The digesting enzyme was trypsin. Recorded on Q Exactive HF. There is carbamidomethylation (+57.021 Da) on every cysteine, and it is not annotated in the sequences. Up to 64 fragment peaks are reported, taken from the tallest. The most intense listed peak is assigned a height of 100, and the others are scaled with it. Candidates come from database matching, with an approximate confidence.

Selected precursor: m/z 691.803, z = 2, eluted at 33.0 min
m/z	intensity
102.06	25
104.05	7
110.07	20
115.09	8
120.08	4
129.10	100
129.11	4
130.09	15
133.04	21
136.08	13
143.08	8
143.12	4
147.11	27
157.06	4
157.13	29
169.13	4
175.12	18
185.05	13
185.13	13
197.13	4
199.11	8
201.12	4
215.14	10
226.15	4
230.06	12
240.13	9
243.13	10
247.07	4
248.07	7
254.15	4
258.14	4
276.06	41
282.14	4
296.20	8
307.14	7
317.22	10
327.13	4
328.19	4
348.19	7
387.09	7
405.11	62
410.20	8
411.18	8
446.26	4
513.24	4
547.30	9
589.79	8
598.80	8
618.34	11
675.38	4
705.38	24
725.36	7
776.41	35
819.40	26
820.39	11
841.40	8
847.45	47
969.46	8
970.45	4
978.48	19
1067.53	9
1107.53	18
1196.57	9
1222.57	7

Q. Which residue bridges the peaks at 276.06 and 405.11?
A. The match is glutamate (E): gap 129.05, residue mass 129.04.

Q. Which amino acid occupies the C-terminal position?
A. Lysine, written K.

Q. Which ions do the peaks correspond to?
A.
129.10	y_1-H2O
405.11	b_3
847.45	y_9
276.06	b_2
776.41	y_8
147.11	y_1
102.06	imm E
705.38	y_7
133.04	a_1
978.48	y_10
1107.53	y_11
130.09	y_1-NH3
618.34	y_6
317.22	y_3
547.30	y_5
115.09	internal AA-CO
143.08	internal AA
248.07	a_2
104.05	imm M
387.09	b_3-H2O
1222.57	y_12
446.26	y_4

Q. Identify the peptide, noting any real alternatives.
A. CDEMAASATEAVK
Certainty: confident
Close rivals: none

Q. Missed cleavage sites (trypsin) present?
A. No missed cleavages.

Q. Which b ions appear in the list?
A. b2 and b3.